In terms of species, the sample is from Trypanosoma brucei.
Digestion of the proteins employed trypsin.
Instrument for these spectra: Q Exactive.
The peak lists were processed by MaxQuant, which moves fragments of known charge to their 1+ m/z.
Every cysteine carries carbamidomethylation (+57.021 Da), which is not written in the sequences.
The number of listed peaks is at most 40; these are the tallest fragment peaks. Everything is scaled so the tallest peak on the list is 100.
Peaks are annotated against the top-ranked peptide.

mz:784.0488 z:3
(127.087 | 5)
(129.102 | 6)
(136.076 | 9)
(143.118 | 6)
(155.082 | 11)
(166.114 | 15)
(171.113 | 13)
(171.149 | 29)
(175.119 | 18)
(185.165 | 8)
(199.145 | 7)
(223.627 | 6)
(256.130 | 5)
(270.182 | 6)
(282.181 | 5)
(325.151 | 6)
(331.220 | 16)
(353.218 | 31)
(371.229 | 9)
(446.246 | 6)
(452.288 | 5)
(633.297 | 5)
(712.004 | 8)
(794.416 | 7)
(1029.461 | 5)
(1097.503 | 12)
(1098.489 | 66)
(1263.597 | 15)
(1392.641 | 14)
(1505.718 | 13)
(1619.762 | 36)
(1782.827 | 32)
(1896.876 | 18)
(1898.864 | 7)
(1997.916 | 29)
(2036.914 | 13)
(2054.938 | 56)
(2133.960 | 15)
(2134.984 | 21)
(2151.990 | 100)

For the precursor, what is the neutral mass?
The expression (m/z − 1.00728) × 3 evaluates to 2349.125 Da.

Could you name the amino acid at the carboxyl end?
Arginine, R.

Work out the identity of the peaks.
y1+ +R	175.119
y2+ +R	331.220
y2++	166.114
y3+ +D	446.246
y3++	223.627
y10+	1263.597
y11+ +E	1392.641
y12+ +L	1505.718
y13+ +N	1619.762
y14+ +Y	1782.827
y15+ +N	1896.876
y16+ +T	1997.916
y17+ +G	2054.938
y18+ +P	2151.990
b2+ +VV	199.145
b4+ +PG	353.218
y17-H2O+	2036.914
a2+	171.149
internal PG-CO	127.087
internal PG	155.082
internal PGT	256.130
imm(Y)	136.076

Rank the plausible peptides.
* VVPGTNYNLEIQCGMIDDRR - 99%

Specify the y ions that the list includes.
y1, y2, y3, y10, y11, y12, y13, y14, y15, y16, y17 and y18.

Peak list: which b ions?
b2 and b4.